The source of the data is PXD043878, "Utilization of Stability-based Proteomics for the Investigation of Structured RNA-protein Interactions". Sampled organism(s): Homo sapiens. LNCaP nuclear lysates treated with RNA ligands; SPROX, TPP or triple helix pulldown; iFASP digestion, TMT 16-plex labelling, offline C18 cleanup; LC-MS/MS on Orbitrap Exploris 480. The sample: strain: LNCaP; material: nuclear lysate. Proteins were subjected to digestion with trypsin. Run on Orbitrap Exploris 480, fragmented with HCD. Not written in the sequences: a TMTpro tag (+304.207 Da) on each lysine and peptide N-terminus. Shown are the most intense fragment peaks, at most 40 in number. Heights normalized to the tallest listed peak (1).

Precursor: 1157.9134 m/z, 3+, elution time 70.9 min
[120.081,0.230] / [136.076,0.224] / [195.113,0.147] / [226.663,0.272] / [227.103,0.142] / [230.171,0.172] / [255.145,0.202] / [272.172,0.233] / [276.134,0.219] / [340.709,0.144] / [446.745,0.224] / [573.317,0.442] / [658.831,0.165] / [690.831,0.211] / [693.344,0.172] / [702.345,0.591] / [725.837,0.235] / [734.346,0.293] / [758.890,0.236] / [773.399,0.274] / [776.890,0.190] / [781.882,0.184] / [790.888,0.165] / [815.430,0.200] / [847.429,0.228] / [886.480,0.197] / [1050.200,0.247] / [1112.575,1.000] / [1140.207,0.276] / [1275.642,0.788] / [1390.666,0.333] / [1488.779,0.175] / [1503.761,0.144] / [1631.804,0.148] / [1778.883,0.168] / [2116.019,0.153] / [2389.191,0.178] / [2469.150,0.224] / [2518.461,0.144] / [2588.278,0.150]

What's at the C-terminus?
R, arginine.

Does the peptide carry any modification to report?
Yes, the peptide is modified: oxidation on M6.

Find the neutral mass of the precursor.
Mass (neutral) 3470.718 Da, computed as (m/z − 1.00728) × 3.

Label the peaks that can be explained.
{"120.081": "imm(F)", "136.076": "imm(Y)", "227.103": "int. PE", "255.145": "y2-NH3+", "272.172": "y2+", "276.134": "int. FQ", "573.317": "y5+", "690.831": "b9++", "725.837": "b10-NH3++", "734.346": "b10++", "773.399": "y7+", "781.882": "b11-H2O++", "790.888": "b11++", "847.429": "b12++", "886.480": "y8+", "1112.575": "y10+", "1275.642": "y11+", "1390.666": "y12+", "1503.761": "y13+", "1631.804": "y14+", "1778.883": "y15+"}

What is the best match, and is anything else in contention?
QRDSEM(ox)GQQSLLFQIDYPEIAEGIMPR
Assignment confidence: confident

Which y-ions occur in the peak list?
y2, y5, y7, y8, y10, y11, y12, y13, y14 and y15.